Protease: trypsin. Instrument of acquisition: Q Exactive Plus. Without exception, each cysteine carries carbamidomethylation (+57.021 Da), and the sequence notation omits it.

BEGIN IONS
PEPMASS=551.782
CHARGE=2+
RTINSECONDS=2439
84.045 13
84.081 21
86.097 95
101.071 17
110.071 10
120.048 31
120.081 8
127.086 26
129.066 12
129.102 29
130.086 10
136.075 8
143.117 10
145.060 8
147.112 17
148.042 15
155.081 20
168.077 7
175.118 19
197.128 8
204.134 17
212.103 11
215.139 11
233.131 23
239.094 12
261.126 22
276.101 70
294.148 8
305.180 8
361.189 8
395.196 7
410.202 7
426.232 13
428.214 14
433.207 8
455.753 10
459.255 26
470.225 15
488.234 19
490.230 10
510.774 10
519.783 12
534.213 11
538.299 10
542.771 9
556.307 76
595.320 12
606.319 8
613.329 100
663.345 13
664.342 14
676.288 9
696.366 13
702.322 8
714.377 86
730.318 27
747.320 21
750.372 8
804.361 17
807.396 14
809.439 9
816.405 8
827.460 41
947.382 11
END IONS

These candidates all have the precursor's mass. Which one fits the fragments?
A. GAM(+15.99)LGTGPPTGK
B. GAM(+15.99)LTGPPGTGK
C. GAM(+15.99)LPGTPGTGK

Option B. b and y ions matched to peaks: 8 for A, 11 for B and 8 for C.

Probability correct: 99%
What each peak is:
ion	m/z
y7+	613.329
Imm-L/I	86.097
y8+	714.377
y6+	556.307
b3+	276.101
y9+	827.460
y1-H2O+	129.102
internal-GP-CO	127.086
y5+	459.255
internal-M(+15.99)L-CO	233.131
internal-M(+15.99)L	261.126
Imm-K-NH3	84.081
internal-GP	155.081
a2+	101.071
y2+	204.134
y1+	147.112
b5-CH4SO+	426.232
y8-H2O+	696.366
y7-H2O+	595.320
prec-CH4SO++	519.783
b2+	129.066
b3-CH4SO+	212.103
internal-LT	215.139
y6-H2O+	538.299
y1-NH3+	130.086
b5+	490.230
prec-H2O++	542.771
internal-LT-H2O	197.128
y3+	305.180
internal-PPGTG	410.202